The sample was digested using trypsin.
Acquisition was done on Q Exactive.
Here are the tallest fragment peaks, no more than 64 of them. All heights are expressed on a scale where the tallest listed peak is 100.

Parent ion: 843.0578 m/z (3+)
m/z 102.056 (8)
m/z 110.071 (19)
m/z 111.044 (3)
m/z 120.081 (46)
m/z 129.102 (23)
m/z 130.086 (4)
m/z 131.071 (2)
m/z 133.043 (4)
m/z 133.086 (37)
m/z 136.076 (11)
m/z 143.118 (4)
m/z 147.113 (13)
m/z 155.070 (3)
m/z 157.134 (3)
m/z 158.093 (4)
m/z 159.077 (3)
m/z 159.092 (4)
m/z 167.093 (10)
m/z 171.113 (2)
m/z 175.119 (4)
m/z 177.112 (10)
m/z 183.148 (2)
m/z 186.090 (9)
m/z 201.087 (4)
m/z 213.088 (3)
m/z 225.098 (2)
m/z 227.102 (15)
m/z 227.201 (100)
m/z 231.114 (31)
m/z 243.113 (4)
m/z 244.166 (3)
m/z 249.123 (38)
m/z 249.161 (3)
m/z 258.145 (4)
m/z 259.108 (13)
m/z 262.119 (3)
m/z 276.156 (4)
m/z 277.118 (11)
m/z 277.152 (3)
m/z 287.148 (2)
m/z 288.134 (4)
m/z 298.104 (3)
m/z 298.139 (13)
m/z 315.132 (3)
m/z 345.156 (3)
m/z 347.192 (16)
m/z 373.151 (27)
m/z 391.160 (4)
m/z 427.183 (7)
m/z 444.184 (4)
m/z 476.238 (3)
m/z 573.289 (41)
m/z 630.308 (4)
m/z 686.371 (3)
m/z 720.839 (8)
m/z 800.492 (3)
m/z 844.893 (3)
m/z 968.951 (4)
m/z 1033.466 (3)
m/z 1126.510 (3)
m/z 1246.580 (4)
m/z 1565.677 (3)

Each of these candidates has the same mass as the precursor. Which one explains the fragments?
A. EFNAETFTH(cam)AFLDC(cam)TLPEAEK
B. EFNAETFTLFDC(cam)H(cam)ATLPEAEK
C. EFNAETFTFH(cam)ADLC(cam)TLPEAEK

Answer: C (EFNAETFTFH(cam)ADLC(cam)TLPEAEK).

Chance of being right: 85%
Explained peaks: 102.06 = a1, 110.07 = imm H, 120.08 = imm F, 129.10 = y1-H2O, 130.09 = y1-NH3, 133.04 = imm C(cam), 147.11 = y1, 201.09 = int. AE, 227.10 = int. PE, 249.12 = a2, 258.15 = y2-H2O, 259.11 = b2-H2O, 262.12 = int. FN, 276.16 = y2, 277.12 = b2, 287.15 = y5^2, 298.14 = int. PEA, 315.13 = int. NAE, 347.19 = y3, 373.15 = b3-H2O, 391.16 = b3, 427.18 = int. PEAE, 444.18 = b4-H2O, 476.24 = y4, 573.29 = y5, 686.37 = y6, 720.84 = y12^2, 844.89 = y14^2, 968.95 = y16^2, 1033.47 = y17^2, 1126.51 = b19^2, 1246.58 = y11